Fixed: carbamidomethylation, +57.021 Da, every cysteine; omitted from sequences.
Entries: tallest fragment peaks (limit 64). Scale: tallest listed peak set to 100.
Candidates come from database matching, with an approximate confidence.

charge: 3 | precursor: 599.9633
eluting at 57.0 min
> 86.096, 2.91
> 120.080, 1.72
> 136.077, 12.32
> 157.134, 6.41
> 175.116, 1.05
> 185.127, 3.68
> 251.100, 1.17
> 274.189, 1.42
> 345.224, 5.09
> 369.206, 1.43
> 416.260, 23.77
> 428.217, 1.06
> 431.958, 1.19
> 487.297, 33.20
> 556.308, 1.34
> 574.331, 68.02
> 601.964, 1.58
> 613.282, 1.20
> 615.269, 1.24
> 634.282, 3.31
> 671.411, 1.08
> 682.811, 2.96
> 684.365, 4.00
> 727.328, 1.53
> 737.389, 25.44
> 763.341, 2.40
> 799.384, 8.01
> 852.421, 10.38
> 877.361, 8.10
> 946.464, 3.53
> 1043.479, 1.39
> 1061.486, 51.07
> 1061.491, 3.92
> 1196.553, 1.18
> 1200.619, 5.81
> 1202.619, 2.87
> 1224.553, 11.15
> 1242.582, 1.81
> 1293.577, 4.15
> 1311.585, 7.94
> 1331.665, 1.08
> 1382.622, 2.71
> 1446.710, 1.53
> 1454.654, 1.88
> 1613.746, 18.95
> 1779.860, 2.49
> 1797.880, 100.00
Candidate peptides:
#1 ALNEKGADFDYSAAAVR [99%]
PTMs: none
Formula: C78H120N22O27
Precursor error: -0.7 ppm
Bond coverage: 13 of 16
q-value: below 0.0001
Protein match: ATP synthase epsilon chain (atpC, C3K1E5)
Measured neutral mass: 1796.868 Da
Order taken from the database: A1-L2, N3-E4, G6-A7
Marked peaks:
imm(L/I): 86.096
imm(F): 120.080
imm(Y): 136.077
a_2: 157.134
y_1: 175.116
b_2: 185.127
int(YS): 251.100
y_2: 274.189
y_3: 345.224
y_7++: 369.206
y_4: 416.260
b_4: 428.217
y_5: 487.297
b_5: 556.308
y_6: 574.331
y_12-NH3++: 613.282
b_13-H2O++: 682.811
b_7: 684.365
b_14++: 727.328
y_7: 737.389
b_8: 799.384
y_8: 852.421
b_9: 946.464
b_10-H2O: 1043.479
b_10: 1061.491
a_11: 1196.553
b_11: 1224.553
y_12: 1242.582
b_12-H2O: 1293.577
b_12: 1311.585
b_13: 1382.622
y_15: 1613.746
parent: 1797.880

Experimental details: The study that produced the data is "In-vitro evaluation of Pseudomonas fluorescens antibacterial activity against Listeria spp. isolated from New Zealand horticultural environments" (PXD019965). Taxon: Pseudomonas fluorescens. Cleavage enzyme: trypsin. Source instrument: TripleTOF 6600.